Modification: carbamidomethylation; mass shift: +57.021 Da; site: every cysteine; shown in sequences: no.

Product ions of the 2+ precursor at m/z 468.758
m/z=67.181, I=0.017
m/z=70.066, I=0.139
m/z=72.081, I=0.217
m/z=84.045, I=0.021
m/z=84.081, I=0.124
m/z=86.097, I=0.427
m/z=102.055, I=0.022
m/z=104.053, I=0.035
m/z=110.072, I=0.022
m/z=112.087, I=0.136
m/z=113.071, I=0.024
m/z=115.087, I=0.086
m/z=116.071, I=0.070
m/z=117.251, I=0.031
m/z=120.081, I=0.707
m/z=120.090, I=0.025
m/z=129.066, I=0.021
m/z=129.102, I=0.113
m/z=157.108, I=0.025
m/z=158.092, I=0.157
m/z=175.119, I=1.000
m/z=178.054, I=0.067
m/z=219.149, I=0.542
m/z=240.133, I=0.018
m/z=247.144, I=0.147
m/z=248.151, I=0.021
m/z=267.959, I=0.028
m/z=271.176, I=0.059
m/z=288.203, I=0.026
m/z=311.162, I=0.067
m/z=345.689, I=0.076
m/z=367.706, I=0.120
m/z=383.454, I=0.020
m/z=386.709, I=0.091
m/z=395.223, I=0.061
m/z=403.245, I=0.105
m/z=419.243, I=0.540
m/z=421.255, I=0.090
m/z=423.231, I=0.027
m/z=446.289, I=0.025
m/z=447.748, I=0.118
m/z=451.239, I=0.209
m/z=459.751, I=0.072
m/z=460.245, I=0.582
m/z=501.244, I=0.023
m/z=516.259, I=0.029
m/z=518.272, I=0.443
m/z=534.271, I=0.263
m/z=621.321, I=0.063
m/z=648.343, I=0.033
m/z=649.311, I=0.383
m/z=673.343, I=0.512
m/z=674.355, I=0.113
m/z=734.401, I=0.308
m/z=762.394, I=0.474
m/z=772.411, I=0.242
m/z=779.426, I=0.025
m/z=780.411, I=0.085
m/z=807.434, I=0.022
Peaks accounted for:
- 175.12: y1
- 288.20: y2
- 419.24: y3
- 534.27: y4
- 345.69: y5^2+
- 395.22: y6^2+
- 247.14: b2
- 403.25: b3
- 518.27: b4
- 649.31: b5
- 762.39: b6
- 157.11: y1-18
- 158.09: y1-17
- 271.18: y2-17
- 516.26: y4-18
- 673.34: y5-17
- 772.41: y6-17
- 386.71: y6-17^2+
- 501.24: b4-17
- 219.15: a2
- 621.32: a5
- 734.40: a6
- 459.75: parent-18^2+
- 460.25: parent-17^2+
- 72.08: Imm-V
- 86.10: Imm-L/I
- 104.05: Imm-M
- 112.09: Imm-R-17
- 120.08: Imm-F
Possible identities:
- FVRDMIR 0.99
Modified residues: none
Elemental formula: C41H69N13O10S
Theoretical neutral mass: 935.5011 Da
Intensity explained: 81%
Bonds covered: 6 of 6
Species: Homo sapiens
Precursor neutral mass: 935.501 Da

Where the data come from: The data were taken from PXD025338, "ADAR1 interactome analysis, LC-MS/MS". Sample source (organism): Homo sapiens. Sample conditions: strain: HEK-293T; material: cells. Proteolytic enzyme: trypsin. Measured on Q Exactive (HCD).